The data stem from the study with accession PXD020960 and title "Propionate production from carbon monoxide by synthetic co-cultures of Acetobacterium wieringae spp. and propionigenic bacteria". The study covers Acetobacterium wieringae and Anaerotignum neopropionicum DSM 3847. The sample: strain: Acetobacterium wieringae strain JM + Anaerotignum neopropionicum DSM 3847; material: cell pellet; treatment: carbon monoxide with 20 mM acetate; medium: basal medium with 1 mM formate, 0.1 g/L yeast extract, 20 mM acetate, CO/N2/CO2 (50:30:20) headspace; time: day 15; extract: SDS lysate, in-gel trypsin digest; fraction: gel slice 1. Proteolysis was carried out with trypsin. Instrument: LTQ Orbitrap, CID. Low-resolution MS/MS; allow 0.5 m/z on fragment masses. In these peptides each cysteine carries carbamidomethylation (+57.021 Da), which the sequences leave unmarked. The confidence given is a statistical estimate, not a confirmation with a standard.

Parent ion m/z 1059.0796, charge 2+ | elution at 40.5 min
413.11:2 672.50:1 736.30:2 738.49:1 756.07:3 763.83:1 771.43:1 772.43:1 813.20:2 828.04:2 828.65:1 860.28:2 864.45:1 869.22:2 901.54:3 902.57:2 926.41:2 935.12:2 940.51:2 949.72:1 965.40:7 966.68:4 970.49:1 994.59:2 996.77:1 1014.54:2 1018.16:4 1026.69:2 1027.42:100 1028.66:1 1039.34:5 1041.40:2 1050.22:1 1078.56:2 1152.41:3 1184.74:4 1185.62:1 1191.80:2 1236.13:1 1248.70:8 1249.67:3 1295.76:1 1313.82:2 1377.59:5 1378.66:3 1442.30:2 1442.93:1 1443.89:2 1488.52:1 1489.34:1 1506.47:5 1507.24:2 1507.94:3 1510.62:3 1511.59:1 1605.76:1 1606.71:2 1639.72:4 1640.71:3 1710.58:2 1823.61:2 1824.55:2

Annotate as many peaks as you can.
965.40 [y8], 1248.70 [y11], 1377.59 [y12], 1506.47 [y13], 926.41 [b9], 1039.34 [b10], 1152.41 [b11], 1510.62 [b14], 1639.72 [b15], 1710.58 [b16], 1249.67 [y11 13C], 1378.66 [y12 13C], 1511.59 [b14 13C], 1640.71 [b15 13C]

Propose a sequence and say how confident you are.
IAVDLVEEGLITKEEALM[+15.9949]K
How sure: 0.99